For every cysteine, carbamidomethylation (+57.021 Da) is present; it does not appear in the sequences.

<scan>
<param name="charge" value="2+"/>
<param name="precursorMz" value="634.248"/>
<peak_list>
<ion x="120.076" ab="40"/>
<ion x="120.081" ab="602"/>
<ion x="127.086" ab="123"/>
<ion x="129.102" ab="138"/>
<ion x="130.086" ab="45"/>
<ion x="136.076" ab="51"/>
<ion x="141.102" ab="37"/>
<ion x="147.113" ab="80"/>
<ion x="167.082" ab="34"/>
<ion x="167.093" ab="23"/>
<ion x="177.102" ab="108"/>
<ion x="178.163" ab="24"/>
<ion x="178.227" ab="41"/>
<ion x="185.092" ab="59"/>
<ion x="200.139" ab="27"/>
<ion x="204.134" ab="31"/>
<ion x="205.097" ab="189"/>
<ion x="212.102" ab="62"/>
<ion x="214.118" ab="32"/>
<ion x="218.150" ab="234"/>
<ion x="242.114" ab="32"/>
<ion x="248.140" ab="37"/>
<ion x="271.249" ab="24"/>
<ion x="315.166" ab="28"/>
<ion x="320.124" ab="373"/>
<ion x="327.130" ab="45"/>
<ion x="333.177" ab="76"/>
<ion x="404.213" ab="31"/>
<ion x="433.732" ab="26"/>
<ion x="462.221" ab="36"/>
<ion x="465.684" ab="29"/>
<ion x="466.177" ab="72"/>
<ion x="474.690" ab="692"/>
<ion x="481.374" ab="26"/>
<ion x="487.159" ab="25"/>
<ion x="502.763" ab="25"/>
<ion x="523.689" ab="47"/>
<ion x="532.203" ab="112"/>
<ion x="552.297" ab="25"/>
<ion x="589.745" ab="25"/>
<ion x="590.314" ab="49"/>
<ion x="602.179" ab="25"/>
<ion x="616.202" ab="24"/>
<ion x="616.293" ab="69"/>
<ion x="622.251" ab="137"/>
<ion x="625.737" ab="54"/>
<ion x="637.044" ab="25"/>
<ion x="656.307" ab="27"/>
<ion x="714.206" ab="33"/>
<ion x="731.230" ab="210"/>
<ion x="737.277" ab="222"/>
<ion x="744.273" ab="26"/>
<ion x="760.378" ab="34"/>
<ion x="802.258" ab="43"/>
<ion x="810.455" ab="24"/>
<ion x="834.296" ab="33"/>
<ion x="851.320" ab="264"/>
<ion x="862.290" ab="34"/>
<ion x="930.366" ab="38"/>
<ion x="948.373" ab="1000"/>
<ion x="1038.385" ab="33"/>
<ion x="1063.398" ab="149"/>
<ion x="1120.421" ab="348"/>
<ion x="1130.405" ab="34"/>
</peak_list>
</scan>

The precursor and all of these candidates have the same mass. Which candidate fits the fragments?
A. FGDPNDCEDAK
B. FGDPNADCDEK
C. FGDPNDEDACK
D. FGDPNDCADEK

Choose A, FGDPNDCEDAK. Ion matches (b and y): 14 for A, 10 for B, 11 for C and 12 for D.

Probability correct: 0.99
Fragment annotation: 120.081 (imm F) | 129.102 (y1-H2O) | 130.086 (y1-NH3) | 147.113 (y1) | 177.102 (a2) | 200.139 (y2-H2O) | 205.097 (b2) | 212.102 (PN internal) | 218.150 (y2) | 315.166 (y3-H2O) | 320.124 (b3) | 327.130 (DPN internal) | 333.177 (y3) | 462.221 (y4) | 465.684 (y8-H2O^2) | 466.177 (y8-NH3^2) | 474.690 (y8^2) | 487.159 (PNDC internal) | 523.689 (y9-NH3^2) | 532.203 (y9^2) | 616.202 (PNDCE internal) | 622.251 (y5) | 625.737 (parent-NH3^2) | 731.230 (PNDCED internal) | 737.277 (y6) | 834.296 (y7-NH3) | 851.320 (y7) | 930.366 (y8-H2O) | 948.373 (y8) | 1063.398 (y9) | 1120.421 (y10)